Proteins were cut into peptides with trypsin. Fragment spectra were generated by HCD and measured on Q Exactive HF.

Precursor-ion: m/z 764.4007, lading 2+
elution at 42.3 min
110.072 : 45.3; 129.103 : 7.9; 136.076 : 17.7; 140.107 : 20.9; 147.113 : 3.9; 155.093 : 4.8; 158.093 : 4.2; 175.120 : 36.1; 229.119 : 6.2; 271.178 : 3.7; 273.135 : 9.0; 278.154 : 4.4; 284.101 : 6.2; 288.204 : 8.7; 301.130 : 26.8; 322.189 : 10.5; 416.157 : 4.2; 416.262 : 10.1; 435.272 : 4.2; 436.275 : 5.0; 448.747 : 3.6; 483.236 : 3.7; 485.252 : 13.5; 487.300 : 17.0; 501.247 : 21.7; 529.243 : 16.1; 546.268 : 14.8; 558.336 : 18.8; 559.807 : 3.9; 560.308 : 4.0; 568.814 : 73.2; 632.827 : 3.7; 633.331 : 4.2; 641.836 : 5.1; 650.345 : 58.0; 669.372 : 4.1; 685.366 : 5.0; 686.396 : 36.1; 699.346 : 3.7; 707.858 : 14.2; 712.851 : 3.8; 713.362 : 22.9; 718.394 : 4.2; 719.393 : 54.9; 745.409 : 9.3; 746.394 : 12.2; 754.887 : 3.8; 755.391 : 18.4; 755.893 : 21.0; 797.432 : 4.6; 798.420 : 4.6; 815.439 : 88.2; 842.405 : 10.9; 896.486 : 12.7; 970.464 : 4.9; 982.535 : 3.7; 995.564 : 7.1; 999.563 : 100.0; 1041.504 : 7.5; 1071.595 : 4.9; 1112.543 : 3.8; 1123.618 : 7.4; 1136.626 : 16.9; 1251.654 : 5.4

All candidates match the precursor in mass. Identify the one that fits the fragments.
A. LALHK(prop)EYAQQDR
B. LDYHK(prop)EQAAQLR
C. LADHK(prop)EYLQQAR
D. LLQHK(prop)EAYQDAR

Chosen: B (LDYHK(prop)EQAAQLR).

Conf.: 90%
Interpreted peaks: y8+ = 999.56 | y7+ = 815.44 | y9++ = 568.81 | y10++ = 650.35 | imm(H) = 110.07 | y6+ = 686.40 | y1+ = 175.12 | int YH = 301.13 | b5+ = 713.36 | a4+ = 501.25 | precursor-NH3++ = 755.89 | y5+ = 558.34 | precursor-H2O++ = 755.39 | imm(Y) = 136.08 | y4+ = 487.30 | y9+ = 1136.63 | b4+ = 529.24 | y11++ = 707.86 | int YHK(prop) = 485.25 | b6+ = 842.41 | int HK(prop) = 322.19 | y3+ = 416.26 | int YH-CO = 273.14 | y2+ = 288.20 | b8+ = 1041.50 | b2+ = 229.12 | y10-NH3++ = 641.84 | a5+ = 685.37 | b7+ = 970.46 | y7-H2O+ = 797.43 | y7-NH3+ = 798.42 | int DYH = 416.16 | y1-NH3+ = 158.09 | y6-NH3+ = 669.37 | y9-H2O++ M+1 = 560.31 | y9-H2O++ = 559.81 | b9+ = 1112.54 | y8-NH3+ = 982.54 | y11-NH3++ = 699.35 | y2-NH3+ = 271.18